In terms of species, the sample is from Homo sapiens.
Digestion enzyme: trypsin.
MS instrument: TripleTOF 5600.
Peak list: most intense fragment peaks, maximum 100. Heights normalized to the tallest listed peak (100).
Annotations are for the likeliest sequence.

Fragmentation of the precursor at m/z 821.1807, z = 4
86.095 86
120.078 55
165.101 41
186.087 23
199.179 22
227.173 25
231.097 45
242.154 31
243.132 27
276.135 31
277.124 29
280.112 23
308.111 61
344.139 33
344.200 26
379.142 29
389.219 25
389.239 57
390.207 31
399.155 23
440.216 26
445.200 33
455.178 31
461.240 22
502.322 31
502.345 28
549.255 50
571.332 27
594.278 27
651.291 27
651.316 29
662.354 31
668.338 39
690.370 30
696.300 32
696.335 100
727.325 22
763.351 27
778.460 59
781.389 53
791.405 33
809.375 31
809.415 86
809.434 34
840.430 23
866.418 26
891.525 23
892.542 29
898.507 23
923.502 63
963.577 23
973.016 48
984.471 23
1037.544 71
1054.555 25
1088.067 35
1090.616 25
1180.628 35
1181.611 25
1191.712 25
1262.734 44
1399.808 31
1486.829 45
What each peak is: 389.239 = y(3), 502.322 = y(4), 891.525 = y(7), 1090.616 = y(9), 1262.734 = y(11), 1486.829 = y(13), 809.434 = y(14)++, 973.016 = y(17)++, 1037.544 = y(18)++, 1088.067 = y(19)++, 308.111 = b(2), 455.178 = b(3), 696.335 = b(6), 809.415 = b(7), 791.405 = b(7)-H2O, 280.112 = a(2), 242.154 = AGL internal, 276.135 = FAG internal, 389.219 = FAGL internal, 390.207 = IFE internal, 445.200 = TEVD internal, 461.240 = AIFE internal, 86.095 = immonium L/I, 120.078 = immonium F
Assignment: FC[Carbamidomethyl]FAGLLIGQTEVDIMSHATQAIFEILEK
Conf.: 90%
Share of listed intensity explained: 47%; Cleavages seen: 14 of 28; Protein match: Bifunctional phosphoribosylaminoimidazole carboxylase/phosphoribosylaminoimidazole succinocarboxamide synthetase (PAICS, P22234); Taxon: Homo sapiens; Measured neutral mass: 3280.694 Da; Residues the ladder does not order: F1-C2, A4-L6, I8-Q10, V13-I15, S17-H18, A19-T20, Q21-A22, I23-E25, L27-K29